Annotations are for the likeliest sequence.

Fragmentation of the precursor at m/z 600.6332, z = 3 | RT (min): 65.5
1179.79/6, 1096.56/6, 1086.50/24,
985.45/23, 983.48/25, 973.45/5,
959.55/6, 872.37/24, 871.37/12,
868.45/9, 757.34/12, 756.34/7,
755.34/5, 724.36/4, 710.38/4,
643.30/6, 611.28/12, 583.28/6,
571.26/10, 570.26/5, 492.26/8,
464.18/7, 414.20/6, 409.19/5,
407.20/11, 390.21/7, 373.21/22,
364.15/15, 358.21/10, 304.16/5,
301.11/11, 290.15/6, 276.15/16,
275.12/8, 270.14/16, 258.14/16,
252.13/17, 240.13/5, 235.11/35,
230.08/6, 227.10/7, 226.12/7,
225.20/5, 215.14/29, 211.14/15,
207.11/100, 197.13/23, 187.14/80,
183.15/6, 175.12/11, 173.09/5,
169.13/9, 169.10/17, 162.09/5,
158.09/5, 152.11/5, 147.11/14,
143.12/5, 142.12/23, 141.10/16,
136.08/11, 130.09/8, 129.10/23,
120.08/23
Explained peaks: y1+ = 147.11, y2+ = 276.15, y3+ = 373.21, y6+ = 710.38, y8+ = 868.45, y9+ = 983.48, y10+ = 1096.56, b2+ = 235.11, b3+ = 364.15, y1-H2O+ = 129.10, y1-NH3+ = 130.09, y2-H2O+ = 258.14, y4-H2O+ = 492.26, a2+ = 207.11, internal APA = 240.13, internal PAT-H2O = 252.13, internal PAT = 270.14, immonium F = 120.08
Best match: SFEAPATIN[Deamidated]SASLHPEK [confident]
Mods: deamidation on N9; Formula: C79H122N20O28; Calculated mass: 1798.8737 Da; Precursor error: +2.2 ppm; Intensity explained: 41%; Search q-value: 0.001; Precursor neutral mass: 1798.878 Da; Residues whose order the peaks leave open: S1-F2, A4-T7, S10-A11, S12-H14

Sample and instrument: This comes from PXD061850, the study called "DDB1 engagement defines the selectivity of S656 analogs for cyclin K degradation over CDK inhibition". Taxonomy: Homo sapiens. The study characterises S656, a molecular glue degrader that drives CRL4-dependent degradation of cyclin K, found in a phenotypic screen of primary acute myeloid leukemia specimens. Whole-proteome mass spectrometry compared OCI-AML5 cells treated for 5 hours with 8 µM S656 or DMSO vehicle in biological triplicate. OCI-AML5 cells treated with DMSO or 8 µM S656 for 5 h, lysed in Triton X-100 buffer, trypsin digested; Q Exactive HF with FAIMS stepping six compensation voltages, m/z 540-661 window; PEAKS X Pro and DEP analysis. Conditions of this sample: strain: OCI-AML5; material: cells. Protease used: trypsin. The peptide ions were fragmented by HCD; the mass spectrometer was Q Exactive HF.